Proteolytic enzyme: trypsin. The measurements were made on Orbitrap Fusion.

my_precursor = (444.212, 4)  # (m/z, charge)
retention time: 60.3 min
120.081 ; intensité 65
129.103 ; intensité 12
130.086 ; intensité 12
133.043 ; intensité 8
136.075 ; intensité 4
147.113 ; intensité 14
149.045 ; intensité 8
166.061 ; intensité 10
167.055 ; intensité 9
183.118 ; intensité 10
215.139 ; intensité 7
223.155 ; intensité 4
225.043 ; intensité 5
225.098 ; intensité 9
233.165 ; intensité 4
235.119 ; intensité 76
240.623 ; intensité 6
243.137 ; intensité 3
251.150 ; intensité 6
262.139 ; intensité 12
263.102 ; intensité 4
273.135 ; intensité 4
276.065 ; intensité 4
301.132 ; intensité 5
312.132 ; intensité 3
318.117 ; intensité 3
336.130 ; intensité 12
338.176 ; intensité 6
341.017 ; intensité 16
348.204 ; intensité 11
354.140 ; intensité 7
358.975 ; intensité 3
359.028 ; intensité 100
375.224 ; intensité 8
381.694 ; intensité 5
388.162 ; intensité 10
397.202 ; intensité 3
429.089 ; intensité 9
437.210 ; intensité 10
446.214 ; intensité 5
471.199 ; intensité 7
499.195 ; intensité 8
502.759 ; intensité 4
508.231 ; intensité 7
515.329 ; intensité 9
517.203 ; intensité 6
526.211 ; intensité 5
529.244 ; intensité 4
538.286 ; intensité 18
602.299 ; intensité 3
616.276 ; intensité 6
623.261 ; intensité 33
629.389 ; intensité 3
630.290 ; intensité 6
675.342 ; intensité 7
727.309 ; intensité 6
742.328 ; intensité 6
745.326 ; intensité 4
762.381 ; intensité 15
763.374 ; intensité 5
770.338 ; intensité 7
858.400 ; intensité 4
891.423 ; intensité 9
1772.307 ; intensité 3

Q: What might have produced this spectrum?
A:
- PHLC[Carbamidomethyl]DFLESHYLDK (99%)

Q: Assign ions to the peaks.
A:
| m/z | ion |
|---|---|
| 120.081 | F immonium |
| 129.103 | y1-H2O |
| 130.086 | y1-NH3 |
| 133.043 | C(cam) immonium |
| 136.075 | Y immonium |
| 147.113 | y1 |
| 223.155 | internal-HL-CO |
| 225.098 | internal-SH |
| 235.119 | b2 |
| 251.150 | internal-HL |
| 262.139 | y2 |
| 263.102 | internal-DF |
| 273.135 | internal-HY-CO |
| 276.065 | internal-C[Carbamidomethyl]D |
| 301.132 | internal-HY |
| 312.132 | b5^2+ |
| 336.130 | internal-ESH-H2O |
| 338.176 | y5^2+ |
| 348.204 | b3 |
| 354.140 | internal-ESH |
| 375.224 | y3 |
| 381.694 | y6^2+ |
| 388.162 | internal-SHY |
| 437.210 | y7-H2O^2+ |
| 446.214 | y7^2+ |
| 502.759 | y8^2+ |
| 508.231 | b4 |
| 517.203 | internal-ESHY |
| 526.211 | internal-HLC[Carbamidomethyl]D |
| 529.244 | internal-HYLD |
| 538.286 | y4 |
| 623.261 | b5 |
| 675.342 | y5 |
| 762.381 | y6 |
| 770.338 | b6 |
| 891.423 | y7 |

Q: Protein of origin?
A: Ferritin light chain 1 (Ftl1, P29391), residues 124 to 137 (shared; other genes: 4).

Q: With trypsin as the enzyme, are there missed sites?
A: The peptide contains none.